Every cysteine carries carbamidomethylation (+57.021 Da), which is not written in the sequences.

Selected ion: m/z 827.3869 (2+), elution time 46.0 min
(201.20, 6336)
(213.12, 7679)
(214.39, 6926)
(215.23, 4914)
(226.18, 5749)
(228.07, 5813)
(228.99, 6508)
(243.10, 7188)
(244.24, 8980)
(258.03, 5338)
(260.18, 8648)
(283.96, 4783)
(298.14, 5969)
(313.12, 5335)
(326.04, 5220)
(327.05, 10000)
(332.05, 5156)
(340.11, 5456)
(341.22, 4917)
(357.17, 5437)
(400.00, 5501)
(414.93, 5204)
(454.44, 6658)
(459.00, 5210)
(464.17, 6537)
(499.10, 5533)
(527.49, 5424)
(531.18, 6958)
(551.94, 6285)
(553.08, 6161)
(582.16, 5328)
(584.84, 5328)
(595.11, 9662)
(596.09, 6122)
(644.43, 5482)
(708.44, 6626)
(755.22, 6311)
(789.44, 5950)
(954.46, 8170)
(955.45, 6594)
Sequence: ETNQNLDMIMGM(ox)IK
P(correct): 0.85
Also possible: ETNQNLDMIM(ox)GMIK (confidence 0.05)
Molecular formula: C67H116N18O24S3
Calculated mass: 1652.7572 Da
Precursor mass error: +1.2 ppm
Matched intensity: 23%
Backbone bonds with an ion: 5 of 13
From protein: Xylose isomerase (xylA, P0CI80)
Location: 120-133
Organism: Bacillus subtilis
Neutral mass: 1652.759 Da
What each peak is under the best match:
  327.05 b3-H2O+
  595.11 y5+
  260.18 y2+
  954.46 y8+
  213.12 b2-H2O+
  708.44 y6+
  464.17 y4+

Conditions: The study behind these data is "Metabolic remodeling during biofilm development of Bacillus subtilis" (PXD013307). The sample was obtained from Bacillus subtilis subsp. subtilis NCIB 3610 = ATCC 6051 = DSM 10. Sample details: strain: NCIB 3610; material: pellicle biofilm cells; time: 28 h. The proteins were cleaved with trypsin. MS/MS fragmentation: HCD. The fragment scans are low resolution (about ±0.5 m/z).